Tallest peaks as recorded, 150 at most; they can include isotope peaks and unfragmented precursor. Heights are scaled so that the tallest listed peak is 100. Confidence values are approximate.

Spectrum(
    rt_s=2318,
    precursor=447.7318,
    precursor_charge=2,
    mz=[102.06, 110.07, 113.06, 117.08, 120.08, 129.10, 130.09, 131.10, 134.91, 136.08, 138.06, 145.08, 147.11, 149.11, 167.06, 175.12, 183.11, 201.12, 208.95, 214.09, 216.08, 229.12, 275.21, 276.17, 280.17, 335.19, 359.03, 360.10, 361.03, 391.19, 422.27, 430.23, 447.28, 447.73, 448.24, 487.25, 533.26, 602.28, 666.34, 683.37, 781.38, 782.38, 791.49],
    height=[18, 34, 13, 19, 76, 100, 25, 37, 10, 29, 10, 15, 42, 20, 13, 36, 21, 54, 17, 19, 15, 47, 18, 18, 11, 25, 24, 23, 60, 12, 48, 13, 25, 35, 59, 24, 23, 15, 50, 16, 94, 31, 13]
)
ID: LDEDFKK
Est. probability: 0.98
Other candidates: none close
Calculated monoisotopic mass: 893.4494 Da
Share of listed intensity explained: 53%
Bonds covered: 5 of 6
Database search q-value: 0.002
Neutral mass: 893.449 Da
Ions assigned: 129.10 = y1-H2O+, 781.38 = y6+, 120.08 = immonium F, 201.12 = a2+, 666.34 = y5+, 422.27 = y3+, 229.12 = b2+, 147.11 = y1+, 447.73 = precursor++, 782.38 = y6+ 13C, 130.09 = y1-NH3+, 360.10 = DED internal, 276.17 = FK internal, 102.06 = immonium E, 275.21 = y2+, 391.19 = y6++

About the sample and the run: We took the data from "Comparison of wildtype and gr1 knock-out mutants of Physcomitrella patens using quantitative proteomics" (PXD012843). Sample species: Physcomitrium patens. Conditions of this sample: material: protonema; treatment: high light; time: 1 h; mixed genotypes: wild type background (plastid roGFP2 sensor line) and gr1 knockout. The peptides result from digestion with trypsin. Setup: Q Exactive, HCD.